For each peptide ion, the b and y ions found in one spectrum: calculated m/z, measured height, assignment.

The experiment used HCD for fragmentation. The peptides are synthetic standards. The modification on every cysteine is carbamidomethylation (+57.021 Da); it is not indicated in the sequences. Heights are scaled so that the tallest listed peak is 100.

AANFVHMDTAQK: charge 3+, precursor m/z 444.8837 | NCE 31
m/z: 143.081 Int.: 58 = b2
m/z: 147.113 Int.: 38 = y1
m/z: 257.124 Int.: 8 = b3
m/z: 275.171 Int.: 15 = y2
m/z: 346.208 Int.: 10 = y3
m/z: 415.695 Int.: 94 = y7++
m/z: 447.256 Int.: 35 = y4
m/z: 465.229 Int.: 35 = y8++
m/z: 538.763 Int.: 25 = y9++
m/z: 562.283 Int.: 30 = y5
m/z: 595.785 Int.: 40 = y10++
m/z: 631.303 Int.: 27 = y11++
m/z: 693.324 Int.: 67 = y6
m/z: 830.383 Int.: 100 = y7
m/z: 929.451 Int.: 30 = y8
m/z: 987.435 Int.: 5 = b9
m/z: 1076.519 Int.: 4 = y9

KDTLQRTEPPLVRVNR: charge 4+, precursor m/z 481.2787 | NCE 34
m/z: 175.119 Int.: 4 = y1
m/z: 244.129 Int.: 1 = b2
m/z: 388.230 Int.: 2 = y3
m/z: 427.272 Int.: 3 = y7++
m/z: 475.798 Int.: 34 = y8++
m/z: 486.759 Int.: 2 = b8++
m/z: 488.951 Int.: 3 = y12+++
m/z: 526.646 Int.: 6 = y13+++
m/z: 535.285 Int.: 2 = b9++
m/z: 540.320 Int.: 2 = y9++
m/z: 560.329 Int.: 40 = y14+++
m/z: 590.844 Int.: 4 = y10++
m/z: 598.671 Int.: 100 = y15+++

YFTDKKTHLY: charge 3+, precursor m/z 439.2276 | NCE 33
m/z: 182.081 Int.: 100 = y1
m/z: 295.165 Int.: 62 = y2
m/z: 311.139 Int.: 30 = b2
m/z: 331.187 Int.: 3 = y5++
m/z: 395.235 Int.: 51 = y6++
m/z: 432.224 Int.: 31 = y3
m/z: 452.748 Int.: 24 = y7++
m/z: 503.272 Int.: 93 = y8++
m/z: 511.259 Int.: 9 = b8++
m/z: 527.214 Int.: 3 = b4
m/z: 533.272 Int.: 31 = y4
m/z: 567.801 Int.: 26 = b9++
m/z: 576.806 Int.: 97 = y9++
m/z: 661.367 Int.: 43 = y5
m/z: 789.462 Int.: 31 = y6
m/z: 904.489 Int.: 30 = y7
m/z: 1005.536 Int.: 8 = y8

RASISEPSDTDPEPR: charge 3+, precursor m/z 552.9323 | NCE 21
m/z: 249.637 Int.: 19 = y4++
m/z: 272.172 Int.: 7 = y2
m/z: 307.151 Int.: 2 = y5++
m/z: 322.672 Int.: 2 = b6++
m/z: 357.674 Int.: 3 = y6++
m/z: 371.198 Int.: 5 = b7++
m/z: 414.714 Int.: 4 = b8++
m/z: 415.188 Int.: 2 = y7++
m/z: 428.262 Int.: 10 = b4
m/z: 472.228 Int.: 5 = b9++
m/z: 498.267 Int.: 61 = y4
m/z: 507.230 Int.: 80 = y9++
m/z: 515.294 Int.: 8 = b5
m/z: 522.751 Int.: 16 = b10++
m/z: 571.752 Int.: 8 = y10++
m/z: 580.265 Int.: 9 = b11++
m/z: 613.294 Int.: 16 = y5
m/z: 628.791 Int.: 2 = b12++
m/z: 644.336 Int.: 100 = b6
m/z: 693.313 Int.: 1 = b13++
m/z: 714.342 Int.: 13 = y6
m/z: 828.421 Int.: 6 = b8
m/z: 829.369 Int.: 11 = y7
m/z: 916.401 Int.: 7 = y8
m/z: 943.448 Int.: 6 = b9
m/z: 1013.453 Int.: 9 = y9
m/z: 1159.523 Int.: 6 = b11

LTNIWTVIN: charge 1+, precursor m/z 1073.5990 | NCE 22
m/z: 246.145 Int.: 2 = y2
m/z: 329.182 Int.: 5 = b3
m/z: 442.266 Int.: 16 = b4
m/z: 446.261 Int.: 4 = y4
m/z: 628.345 Int.: 32 = b5
m/z: 632.340 Int.: 27 = y5
m/z: 729.393 Int.: 24 = b6
m/z: 745.424 Int.: 3 = y6
m/z: 828.461 Int.: 100 = b7
m/z: 941.545 Int.: 61 = b8

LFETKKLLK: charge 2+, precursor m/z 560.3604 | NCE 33
m/z: 147.113 Int.: 70 = y1
m/z: 260.197 Int.: 24 = y2
m/z: 261.160 Int.: 44 = b2
m/z: 365.763 Int.: 4 = y6++
m/z: 373.281 Int.: 18 = y3
m/z: 390.202 Int.: 6 = b3
m/z: 430.284 Int.: 12 = y7++
m/z: 491.250 Int.: 4 = b4
m/z: 501.376 Int.: 17 = y4
m/z: 503.818 Int.: 84 = y8++
m/z: 629.471 Int.: 20 = y5
m/z: 730.519 Int.: 47 = y6
m/z: 747.440 Int.: 18 = b6
m/z: 859.561 Int.: 100 = y7
m/z: 973.608 Int.: 17 = b8
m/z: 1006.630 Int.: 35 = y8

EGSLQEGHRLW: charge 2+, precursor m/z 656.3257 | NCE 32
m/z: 187.071 Int.: 10 = b2
m/z: 205.097 Int.: 31 = y1
m/z: 274.103 Int.: 39 = b3
m/z: 318.181 Int.: 9 = y2
m/z: 463.236 Int.: 9 = y7++
m/z: 474.282 Int.: 26 = y3
m/z: 497.739 Int.: 27 = b9++
m/z: 515.246 Int.: 9 = b5
m/z: 519.778 Int.: 9 = y8++
m/z: 554.281 Int.: 14 = b10++
m/z: 563.294 Int.: 31 = y9++
m/z: 591.804 Int.: 18 = y10++
m/z: 611.341 Int.: 31 = y4
m/z: 668.363 Int.: 86 = y5
m/z: 797.405 Int.: 93 = y6
m/z: 925.464 Int.: 100 = y7
m/z: 994.470 Int.: 6 = b9
m/z: 1038.548 Int.: 12 = y8
m/z: 1125.580 Int.: 10 = y9

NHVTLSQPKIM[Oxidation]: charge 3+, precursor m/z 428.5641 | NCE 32
m/z: 166.053 Int.: 21 = y1
m/z: 252.109 Int.: 53 = b2
m/z: 252.646 Int.: 9 = y4++
m/z: 279.137 Int.: 33 = y2
m/z: 326.674 Int.: 2 = b6++
m/z: 351.178 Int.: 42 = b3
m/z: 407.232 Int.: 14 = y3
m/z: 452.225 Int.: 50 = b4
m/z: 504.285 Int.: 100 = y4
m/z: 565.309 Int.: 12 = b5
m/z: 652.341 Int.: 5 = b6
m/z: 719.376 Int.: 1 = y6

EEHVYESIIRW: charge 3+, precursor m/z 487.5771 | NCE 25
m/z: 205.097 Int.: 7 = y1
m/z: 237.645 Int.: 5 = y3++
m/z: 294.187 Int.: 7 = y4++
m/z: 329.645 Int.: 2 = b5++
m/z: 337.703 Int.: 3 = y5++
m/z: 361.198 Int.: 16 = y2
m/z: 394.167 Int.: 3 = b6++
m/z: 396.151 Int.: 6 = b3
m/z: 437.682 Int.: 2 = b7++
m/z: 474.282 Int.: 100 = y3
m/z: 495.220 Int.: 10 = b4
m/z: 587.366 Int.: 26 = y4
m/z: 628.817 Int.: 3 = b10++
m/z: 658.283 Int.: 10 = b5
m/z: 674.398 Int.: 40 = y5
m/z: 787.326 Int.: 11 = b6
m/z: 803.441 Int.: 7 = y6
m/z: 874.358 Int.: 19 = b7
m/z: 987.442 Int.: 1 = b8

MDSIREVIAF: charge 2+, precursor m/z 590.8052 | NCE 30
m/z: 166.086 Int.: 100 = y1
m/z: 237.123 Int.: 73 = y2
m/z: 247.075 Int.: 15 = b2
m/z: 350.207 Int.: 3 = y3
m/z: 366.671 Int.: 6 = b6++
m/z: 416.205 Int.: 21 = b7++
m/z: 472.747 Int.: 6 = b8++
m/z: 603.292 Int.: 4 = b5
m/z: 732.334 Int.: 16 = b6
m/z: 734.420 Int.: 5 = y6
m/z: 831.403 Int.: 73 = b7
m/z: 934.536 Int.: 15 = y8
m/z: 944.487 Int.: 100 = b8
m/z: 1015.524 Int.: 55 = b9
m/z: 1049.563 Int.: 11 = y9

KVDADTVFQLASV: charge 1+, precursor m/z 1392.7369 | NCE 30
m/z: 343.198 Int.: 8 = b3
m/z: 529.262 Int.: 34 = b5
m/z: 630.309 Int.: 25 = b6
m/z: 729.378 Int.: 100 = b7
m/z: 876.446 Int.: 52 = b8
m/z: 1004.505 Int.: 74 = b9
m/z: 1117.589 Int.: 65 = b10
m/z: 1188.626 Int.: 57 = b11
m/z: 1275.658 Int.: 25 = b12